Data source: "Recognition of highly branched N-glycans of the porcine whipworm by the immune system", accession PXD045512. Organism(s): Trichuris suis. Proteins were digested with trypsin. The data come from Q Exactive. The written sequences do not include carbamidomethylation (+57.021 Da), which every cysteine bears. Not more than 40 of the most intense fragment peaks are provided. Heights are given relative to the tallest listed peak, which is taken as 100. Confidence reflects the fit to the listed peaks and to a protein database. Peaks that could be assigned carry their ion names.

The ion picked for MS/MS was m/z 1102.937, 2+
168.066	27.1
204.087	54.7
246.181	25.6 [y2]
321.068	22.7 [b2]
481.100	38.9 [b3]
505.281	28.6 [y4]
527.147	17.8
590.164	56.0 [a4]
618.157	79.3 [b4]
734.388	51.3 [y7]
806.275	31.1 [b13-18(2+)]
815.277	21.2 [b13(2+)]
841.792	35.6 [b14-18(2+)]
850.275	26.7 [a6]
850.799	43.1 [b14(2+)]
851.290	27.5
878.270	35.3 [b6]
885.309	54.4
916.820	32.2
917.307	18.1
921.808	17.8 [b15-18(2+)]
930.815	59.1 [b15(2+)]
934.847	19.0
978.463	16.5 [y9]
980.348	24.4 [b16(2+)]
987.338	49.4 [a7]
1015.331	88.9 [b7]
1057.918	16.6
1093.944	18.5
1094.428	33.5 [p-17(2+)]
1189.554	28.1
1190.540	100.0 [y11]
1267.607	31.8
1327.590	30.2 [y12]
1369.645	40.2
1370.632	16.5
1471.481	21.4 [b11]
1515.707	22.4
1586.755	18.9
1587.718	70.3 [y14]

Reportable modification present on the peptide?
Yes. Modification entry: deamidation on N9.

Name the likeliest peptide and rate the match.
CCCHPYHPN[Deamidated]EDGTACVVK
Chance of being right: 98%

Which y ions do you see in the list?
y2, y4, y7, y9, y11, y12 and y14.

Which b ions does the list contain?
b2, b3, b4, b6, b7, b11, b13, b14, b15 and b16.